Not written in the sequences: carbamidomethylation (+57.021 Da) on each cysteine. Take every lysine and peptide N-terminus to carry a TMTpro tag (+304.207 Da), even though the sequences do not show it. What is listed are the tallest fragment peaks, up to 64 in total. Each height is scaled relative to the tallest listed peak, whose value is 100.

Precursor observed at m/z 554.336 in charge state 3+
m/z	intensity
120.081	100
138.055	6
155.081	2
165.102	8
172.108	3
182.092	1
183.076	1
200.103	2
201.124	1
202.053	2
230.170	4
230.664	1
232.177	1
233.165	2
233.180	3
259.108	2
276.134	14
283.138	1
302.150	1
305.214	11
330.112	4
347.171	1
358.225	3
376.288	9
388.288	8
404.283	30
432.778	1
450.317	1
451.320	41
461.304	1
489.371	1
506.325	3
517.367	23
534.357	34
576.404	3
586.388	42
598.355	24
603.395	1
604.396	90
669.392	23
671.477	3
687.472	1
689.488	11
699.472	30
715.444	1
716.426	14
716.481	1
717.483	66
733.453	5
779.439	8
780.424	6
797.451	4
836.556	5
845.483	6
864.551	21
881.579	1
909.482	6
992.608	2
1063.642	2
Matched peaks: y1 +K = 451.32, y2 +M(ox) = 598.36, y3 +A = 669.39, y4 +Q = 797.45, b1 +V = 404.28, b2 +I = 517.37, b3 +S = 604.40, b4 +L = 717.48, b5 +F = 864.55, b6 +Q = 992.61, b7 +A = 1063.64, y2-CH4SO = 534.36, y4-CH4SO = 733.45, y4-H2O = 779.44, y4-NH3 = 780.42, b3-H2O = 586.39, b4-H2O = 699.47, a1 = 376.29, a2 = 489.37, a3 = 576.40, a4 = 689.49, a5 = 836.56, internal QA-CO = 172.11, internal QA = 200.10, internal IS = 201.12, internal FQ = 276.13, internal FQA = 347.17, imm. F = 120.08, cleaved tag = 305.21
Best match: VISLFQAM(ox)K
Match confidence: confident, 99%
Other candidates: none in contention
Mods: oxidation on M8 | Formula: C64[13C]14H131N13[15N]4O19S | Theoretical neutral mass: 1659.9879 Da | Intensity explained: 87% | Bonds covered: 8 of 8 | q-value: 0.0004 | Protein: Plectin isoform X1 (LOC103048428, A0A9F3QTW4) | Taxon: Python bivittatus | Precursor neutral mass: 1659.986 Da | Order not fixed by the main ion series: none

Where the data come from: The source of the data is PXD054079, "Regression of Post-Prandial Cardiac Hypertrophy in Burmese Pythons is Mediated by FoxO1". Sample species: Python bivittatus. Sample conditions: material: heart ventricle tissue; mixed: pooled feeding timepoints (TMT multiplex). Protease: trypsin. Source instrument: Q Exactive HF-X. Note that fragments of known charge are reported as if singly charged.